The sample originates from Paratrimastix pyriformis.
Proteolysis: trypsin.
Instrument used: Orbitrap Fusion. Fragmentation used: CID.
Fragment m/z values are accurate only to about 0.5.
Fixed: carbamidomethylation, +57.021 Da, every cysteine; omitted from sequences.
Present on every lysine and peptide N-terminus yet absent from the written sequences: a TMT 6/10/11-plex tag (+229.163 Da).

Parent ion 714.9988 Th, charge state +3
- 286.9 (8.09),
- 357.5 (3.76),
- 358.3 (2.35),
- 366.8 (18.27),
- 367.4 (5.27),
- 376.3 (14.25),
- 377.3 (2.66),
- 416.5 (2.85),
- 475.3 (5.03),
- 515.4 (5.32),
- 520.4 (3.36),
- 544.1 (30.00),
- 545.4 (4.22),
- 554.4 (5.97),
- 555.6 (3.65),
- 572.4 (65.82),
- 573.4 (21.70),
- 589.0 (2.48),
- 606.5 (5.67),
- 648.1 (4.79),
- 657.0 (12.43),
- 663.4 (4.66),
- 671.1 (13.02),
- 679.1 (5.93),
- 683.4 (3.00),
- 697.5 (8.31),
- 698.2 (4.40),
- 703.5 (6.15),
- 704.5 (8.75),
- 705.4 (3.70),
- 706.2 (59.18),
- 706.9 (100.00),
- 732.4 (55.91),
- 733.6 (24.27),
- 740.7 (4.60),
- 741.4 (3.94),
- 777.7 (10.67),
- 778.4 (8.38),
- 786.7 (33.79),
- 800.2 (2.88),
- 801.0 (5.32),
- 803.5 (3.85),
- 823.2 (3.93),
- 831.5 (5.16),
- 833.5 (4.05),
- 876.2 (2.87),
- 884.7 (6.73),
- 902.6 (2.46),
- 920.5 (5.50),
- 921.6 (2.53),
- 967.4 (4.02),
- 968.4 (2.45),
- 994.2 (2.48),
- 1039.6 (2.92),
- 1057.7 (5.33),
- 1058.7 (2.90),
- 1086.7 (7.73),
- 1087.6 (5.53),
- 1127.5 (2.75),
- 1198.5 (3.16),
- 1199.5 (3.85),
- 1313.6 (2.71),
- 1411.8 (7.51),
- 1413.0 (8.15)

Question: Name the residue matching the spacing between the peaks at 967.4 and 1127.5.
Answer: They sit 160.1 apart, and that matches cysteine (C) with carbamidomethylation (residue mass 160.0).

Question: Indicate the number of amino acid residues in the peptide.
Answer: Number of residues: 15.

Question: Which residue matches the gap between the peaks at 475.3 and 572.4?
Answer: With a residue mass of 97.1, proline (P) matches the gap of 97.1.

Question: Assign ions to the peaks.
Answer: 376.3 = y1 +K, 475.3 = y2 +V, 572.4 = y3 +P, 286.9 = y3++, 732.4 = y4 +C, 366.8 = y4++, 831.5 = y5 +V, 589.0 = y8++ +CAN, 606.5 = b3 +DCT, 663.4 = b4 +G, 967.4 = b7 +CGS, 1127.5 = b8 +C, 1198.5 = b9 +A, 657.0 = b10++ +N, 706.2 = b11++ +V, 786.7 = b12++ +C, 554.4 = y3-H2O, 697.5 = b11-H2O++, 777.7 = b12-H2O++ or b12-NH3++, 377.3 = y1 M+1, 573.4 = y3 M+1, 733.6 = y4 M+1, 968.4 = b7 M+1

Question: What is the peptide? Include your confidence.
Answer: DCTGCGSCANVCPVK
Assignment confidence: 99%